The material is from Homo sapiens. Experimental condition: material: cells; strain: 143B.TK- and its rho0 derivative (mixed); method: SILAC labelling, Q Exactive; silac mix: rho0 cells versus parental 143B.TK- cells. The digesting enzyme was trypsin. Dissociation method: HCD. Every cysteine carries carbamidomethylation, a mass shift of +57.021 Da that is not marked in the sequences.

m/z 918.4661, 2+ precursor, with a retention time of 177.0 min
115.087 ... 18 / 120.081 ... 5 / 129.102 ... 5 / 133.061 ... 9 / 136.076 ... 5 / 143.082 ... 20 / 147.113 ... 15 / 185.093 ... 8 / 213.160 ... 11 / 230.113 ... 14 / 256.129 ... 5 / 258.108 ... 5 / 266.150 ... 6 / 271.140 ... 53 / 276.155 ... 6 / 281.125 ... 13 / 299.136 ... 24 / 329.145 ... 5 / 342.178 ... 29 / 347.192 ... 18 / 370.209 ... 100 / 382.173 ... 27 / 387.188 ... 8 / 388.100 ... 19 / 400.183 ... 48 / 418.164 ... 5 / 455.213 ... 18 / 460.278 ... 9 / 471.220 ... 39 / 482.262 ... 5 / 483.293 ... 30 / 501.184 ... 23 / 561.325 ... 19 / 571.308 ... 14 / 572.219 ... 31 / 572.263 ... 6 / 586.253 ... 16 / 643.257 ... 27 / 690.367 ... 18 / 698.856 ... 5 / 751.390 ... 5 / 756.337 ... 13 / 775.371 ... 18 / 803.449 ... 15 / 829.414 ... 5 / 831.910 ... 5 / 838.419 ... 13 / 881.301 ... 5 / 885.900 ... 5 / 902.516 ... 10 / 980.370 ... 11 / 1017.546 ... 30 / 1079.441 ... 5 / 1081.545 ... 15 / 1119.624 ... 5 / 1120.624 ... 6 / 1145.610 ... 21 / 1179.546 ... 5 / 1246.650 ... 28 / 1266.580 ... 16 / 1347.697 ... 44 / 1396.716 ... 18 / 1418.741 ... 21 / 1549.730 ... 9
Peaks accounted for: 400.183 [b(4)-H2O]; 1347.697 [y(12)]; 471.220 [b(5)-H2O]; 1017.546 [y(9)]; 1246.650 [y(11)]; 299.136 [b(3)-H2O]; 1418.741 [y(13)]; 1145.610 [y(10)]; 143.082 [b(1)]; 561.325 [y(5)]; 347.192 [y(3)]; 115.087 [a(1)]; 690.367 [y(6)]; 147.113 [y(1)]; 803.449 [y(7)]; 230.113 [b(2)]; 838.419 [y(16)-H2O(2+)]; 213.160 [int(VI)]; 902.516 [y(8)]; 460.278 [y(4)]; 572.263 [b(6)-H2O]; 276.155 [y(2)]; 129.102 [y(1)-H2O]; 751.390 [y(14)-H2O(2+)]
Proposed peptide: (carb)-VSSTATTQDVIETLAEK
Est. probability: 99%
Competing matches: -
Mods: carbamylation on the N-terminus
Elemental formula: C76H130N20O32
Intensity explained: 43%
Bond coverage: 15 of 16
Source protein: Afadin (AFDN, P55196)
Protein positions: 62-78
Residues the ladder does not order: S3-T4